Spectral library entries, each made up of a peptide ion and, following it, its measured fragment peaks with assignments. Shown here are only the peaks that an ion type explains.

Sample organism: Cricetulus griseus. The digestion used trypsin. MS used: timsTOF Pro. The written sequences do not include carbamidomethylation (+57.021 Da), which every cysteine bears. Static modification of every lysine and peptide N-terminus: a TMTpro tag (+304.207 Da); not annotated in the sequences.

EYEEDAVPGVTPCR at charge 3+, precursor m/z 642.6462
136.077 28 imm Y
155.082 51 internal-PG
157.096 4 internal-GV
171.111 4 internal-AV
175.121 17 y1
318.120 3 y2-NH3
393.700 3 y7++
406.262 4 a1
415.178 13 y3-NH3
432.202 13 y3
434.259 23 b1
533.246 9 y4
579.308 3 b2-H2O
597.314 35 b2
632.316 9 y5
689.336 45 y6
698.363 6 a3
726.359 60 b3
769.364 4 y7-NH3
786.392 100 y7
827.412 5 a4
855.399 10 b4
885.458 7 y8
970.428 46 b5
1041.469 31 b6
Estimated probability: 99%

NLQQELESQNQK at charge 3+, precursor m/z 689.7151
305.213 6 cleaved tag
419.255 52 b1
451.316 47 y1
504.346 22 a2
532.338 79 b2
579.376 33 y2
632.400 10 a3
660.399 100 b3
676.391 19 y3-NH3
693.416 41 y3
788.458 43 b4
804.458 11 y4-NH3
821.490 13 y4
890.497 9 y5-H2O
908.508 15 y5
917.500 86 b5
1020.535 10 y6-NH3
1030.590 6 b6
1159.624 10 b7
Estimated probability: 99%

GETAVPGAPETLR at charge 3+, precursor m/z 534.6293
158.091 48 y1-NH3
226.118 16 internal-PGA
362.234 10 b1
389.253 11 y3
463.277 10 a2
491.274 51 b2
518.292 22 y4
553.260 15 internal-PGAPET
564.327 17 a3
592.330 46 b3
598.321 19 y5-NH3
615.351 22 y5
645.347 11 b4-H2O
663.371 58 b4
686.378 11 y6
743.409 28 y7
840.460 100 y8
Estimated probability: 99%